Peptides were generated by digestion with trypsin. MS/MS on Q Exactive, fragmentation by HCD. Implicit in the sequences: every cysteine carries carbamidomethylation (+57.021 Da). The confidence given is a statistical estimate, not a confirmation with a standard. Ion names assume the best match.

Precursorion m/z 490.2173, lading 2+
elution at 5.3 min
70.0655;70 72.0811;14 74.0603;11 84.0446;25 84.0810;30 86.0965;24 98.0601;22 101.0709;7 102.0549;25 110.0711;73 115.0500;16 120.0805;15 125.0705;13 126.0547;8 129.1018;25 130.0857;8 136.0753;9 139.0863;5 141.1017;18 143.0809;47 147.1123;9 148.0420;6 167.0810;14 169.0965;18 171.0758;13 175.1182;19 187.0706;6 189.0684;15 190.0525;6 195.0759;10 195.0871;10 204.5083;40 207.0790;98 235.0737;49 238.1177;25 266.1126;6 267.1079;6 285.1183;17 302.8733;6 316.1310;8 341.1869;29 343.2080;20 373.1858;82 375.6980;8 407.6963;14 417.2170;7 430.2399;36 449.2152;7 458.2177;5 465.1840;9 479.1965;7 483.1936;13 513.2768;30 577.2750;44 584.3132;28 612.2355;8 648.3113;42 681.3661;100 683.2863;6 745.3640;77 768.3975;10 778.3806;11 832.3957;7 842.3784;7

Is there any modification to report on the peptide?
Yes: oxidation on M1 and oxidation on M5.

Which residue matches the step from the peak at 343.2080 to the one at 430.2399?
The spacing of 87.0319 matches serine (S), whose residue mass is 87.0320.

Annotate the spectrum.
y1 +R = 175.1182 | y3 +PA = 343.2080 | y4 +S = 430.2399 | y5 +M[Oxidation] = 577.2750 | y6 +A = 648.3113 | y7 +P = 745.3640 | y7(2+) = 373.1858 | y8 +S = 832.3957 | b2 +M[Oxidation]S = 235.0737 | y5-CH4SO = 513.2768 | y6-CH4SO = 584.3132 | y7-CH4SO = 681.3661 | y7-CH4SO(2+) = 341.1869 | y8-CH4SO = 768.3975 | y8-H2O(2+) = 407.6963 | b2-CH4SO = 171.0758 | a2 = 207.0790 | parent-CH4SO(2+) = 458.2177 | int(PAM[Oxidation]) = 316.1310 | imm(P) = 70.0655

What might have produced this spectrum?
M[Oxidation]SPAM[Oxidation]SPAR
Posterior probability: 0.99
Other contenders: -

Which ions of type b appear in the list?
b2.

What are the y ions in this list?
y1, y3, y4, y5, y6, y7 and y8.

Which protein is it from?
Titin (Ttn, A2ASS6), residues 1419 to 1427.

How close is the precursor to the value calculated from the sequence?
m/z calculated: 490.2204. Resulting error: -6.4 ppm.